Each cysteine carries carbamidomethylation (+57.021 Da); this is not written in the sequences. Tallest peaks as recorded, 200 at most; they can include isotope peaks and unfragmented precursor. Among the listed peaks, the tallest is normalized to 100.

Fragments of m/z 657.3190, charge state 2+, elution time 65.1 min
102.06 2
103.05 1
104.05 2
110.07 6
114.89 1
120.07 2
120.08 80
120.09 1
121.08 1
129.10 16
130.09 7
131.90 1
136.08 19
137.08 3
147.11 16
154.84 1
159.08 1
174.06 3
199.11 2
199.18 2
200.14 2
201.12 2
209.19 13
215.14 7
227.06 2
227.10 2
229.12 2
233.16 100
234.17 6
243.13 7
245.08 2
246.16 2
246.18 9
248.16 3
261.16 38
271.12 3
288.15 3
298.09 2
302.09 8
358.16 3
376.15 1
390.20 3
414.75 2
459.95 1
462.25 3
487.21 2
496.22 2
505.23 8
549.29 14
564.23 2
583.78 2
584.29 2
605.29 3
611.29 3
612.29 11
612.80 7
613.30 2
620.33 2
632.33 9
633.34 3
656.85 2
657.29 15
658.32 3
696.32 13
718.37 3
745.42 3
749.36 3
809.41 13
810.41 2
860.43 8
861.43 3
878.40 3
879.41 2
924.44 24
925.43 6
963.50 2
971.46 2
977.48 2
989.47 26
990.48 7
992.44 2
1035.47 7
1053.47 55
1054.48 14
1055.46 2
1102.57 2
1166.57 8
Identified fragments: y1 +K at 147.11, y2 +V at 246.18, y4 +SE at 462.25, y5 +S at 549.29, y6 +M[Oxidation] at 696.32, y7 +L at 809.41, y8 +D at 924.44, y9 +E at 1053.47, y10 +L at 1166.57, y10²⁺ at 583.78, b2 +FL at 261.16, b3 +E at 390.20, b4 +D at 505.23, y1-H2O at 129.10, y1-NH3 at 130.09, y9-CH4SO at 989.47, y9-H2O at 1035.47, y10-CH4SO at 1102.57, a2 at 233.16, int. DL-CO at 201.12, int. LE-CO at 215.14, int. ED-H2O at 227.06, int. DL at 229.12, int. LE at 243.13, int. ED at 245.08, int. LED at 358.16, int. DLM[Oxidation] at 376.15, Imm-E at 102.06, Imm-M at 104.05, Imm-F at 120.08, Imm-F iso1 at 121.08, a2 iso1 at 234.17, y7 iso1 at 810.41, y8 iso1 at 925.43, y9-CH4SO iso1 at 990.48, y9 iso1 at 1054.48
Possible peptides:
1. FLEDLM[Oxidation]SSEVK (confidence 0.99)
Modified residues: oxidation on M6
Chemical formula: C57H92N12O21S
Calculated monoisotopic mass: 1312.6221 Da
Mass error: +1.0 ppm
Share of listed intensity explained: 73%
From protein: Bifunctional TENA-E protein (TENA_E, Q9ASY9)
Residues: 118-128
Measured neutral mass: 1312.623 Da
Residues the ladder does not order: S8-E9

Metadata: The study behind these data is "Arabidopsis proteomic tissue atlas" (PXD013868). Sample species: Arabidopsis thaliana. Recorded for this sample: strain: Columbia-0; genotype: wild type. The protein sample was treated with trypsin for digestion. Recorded with HCD fragmentation (instrument: Q Exactive HF).